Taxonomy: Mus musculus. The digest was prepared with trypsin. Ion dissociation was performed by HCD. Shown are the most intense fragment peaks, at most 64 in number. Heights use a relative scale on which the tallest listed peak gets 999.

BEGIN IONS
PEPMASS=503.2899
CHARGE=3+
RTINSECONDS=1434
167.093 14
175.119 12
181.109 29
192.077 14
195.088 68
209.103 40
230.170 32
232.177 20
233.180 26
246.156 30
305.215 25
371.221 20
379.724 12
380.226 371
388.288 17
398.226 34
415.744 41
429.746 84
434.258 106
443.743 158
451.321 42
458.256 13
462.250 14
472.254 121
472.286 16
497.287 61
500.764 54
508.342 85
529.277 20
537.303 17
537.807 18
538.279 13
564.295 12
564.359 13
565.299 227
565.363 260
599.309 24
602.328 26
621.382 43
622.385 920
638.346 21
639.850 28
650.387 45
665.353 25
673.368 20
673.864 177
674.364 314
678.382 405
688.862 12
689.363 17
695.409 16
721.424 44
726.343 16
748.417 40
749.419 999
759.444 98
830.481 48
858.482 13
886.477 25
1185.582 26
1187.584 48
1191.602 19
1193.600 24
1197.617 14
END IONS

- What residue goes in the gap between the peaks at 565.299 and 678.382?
  A residue mass of 113.084, that of leucine or isoleucine (L/I), matches the observed gap of 113.083.

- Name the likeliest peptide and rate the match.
  (tmtpro)-EMLAHGGGK(tmtpro)
Estimated confidence: firm, 99%

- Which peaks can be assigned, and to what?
  749.419 b4, 622.385 y4, 678.382 b3, 380.226 y5++, 565.363 y3, 565.299 b2, 443.743 b5++, 472.254 b6++, 434.258 b1, 759.444 y5, 508.342 y2, 195.088 internal-HG, 497.287 p-H2O+++, 500.764 b7++, 830.481 y6, 650.387 a3, 721.424 a4, 451.321 y1, 415.744 y6++, 209.103 internal-AH, 181.109 internal-AH-CO, 305.215 cleaved tag, 886.477 b5, 529.277 b8++, 537.807 y8++, 537.303 a2, 472.286 y7++, 167.093 internal-HG-CO, 858.482 a5

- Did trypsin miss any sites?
  Missed sites: 0.

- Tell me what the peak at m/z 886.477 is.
  The ion at m/z 886.477 is b5, corresponding to the first 5 residues (EMLAH), charge 1+.

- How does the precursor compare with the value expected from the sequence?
  Compared with the calculated m/z (503.2897), the error amounts to +0.3 ppm.

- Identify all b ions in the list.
  b1, b2, b3, b4, b5, b6, b7 and b8.